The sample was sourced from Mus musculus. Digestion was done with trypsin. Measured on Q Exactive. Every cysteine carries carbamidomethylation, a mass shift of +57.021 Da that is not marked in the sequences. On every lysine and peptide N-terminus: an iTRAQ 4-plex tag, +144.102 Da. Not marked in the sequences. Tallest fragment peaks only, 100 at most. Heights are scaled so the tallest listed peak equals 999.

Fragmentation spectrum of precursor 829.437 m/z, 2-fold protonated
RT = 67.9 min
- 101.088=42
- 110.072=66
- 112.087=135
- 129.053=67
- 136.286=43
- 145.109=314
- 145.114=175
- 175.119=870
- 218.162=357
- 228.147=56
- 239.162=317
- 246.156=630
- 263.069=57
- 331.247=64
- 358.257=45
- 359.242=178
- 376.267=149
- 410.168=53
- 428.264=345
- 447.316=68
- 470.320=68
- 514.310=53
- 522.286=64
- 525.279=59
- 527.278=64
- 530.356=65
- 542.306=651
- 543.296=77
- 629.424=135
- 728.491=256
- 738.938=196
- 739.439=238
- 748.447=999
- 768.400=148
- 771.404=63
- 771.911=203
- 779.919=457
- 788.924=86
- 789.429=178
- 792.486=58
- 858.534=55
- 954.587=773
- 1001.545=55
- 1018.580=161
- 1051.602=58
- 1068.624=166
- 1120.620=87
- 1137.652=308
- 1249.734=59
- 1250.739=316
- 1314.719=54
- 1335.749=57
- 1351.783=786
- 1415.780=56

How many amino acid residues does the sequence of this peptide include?
The peptide is 11 residues long.

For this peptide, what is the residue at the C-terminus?
Arginine, written R.

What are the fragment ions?
175.119 y1
447.316 y2
792.486 y5
1018.580 y7
246.156 b1
359.242 b2
530.356 y3-CH4SO
629.424 y4-CH4SO
728.491 y5-CH4SO
954.587 y7-CH4SO
1001.545 y7-NH3
1068.624 y8-CH4SO
1314.719 y10-H3PO4
428.264 b3-H3PO4
542.306 b4-H3PO4
768.400 b6-H3PO4
218.162 a1
331.247 a2
112.087 imm R-NH3
145.109 cleaved tag

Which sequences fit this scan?
- TIS(+79.97)NPEVVM(+15.99)KR (almost certain)

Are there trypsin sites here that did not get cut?
The chain stayed uncut after K10, which makes 1.

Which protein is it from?
Afadin (Afdn, Q9QZQ1), residues 214 to 224.

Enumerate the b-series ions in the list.
b1 and b2.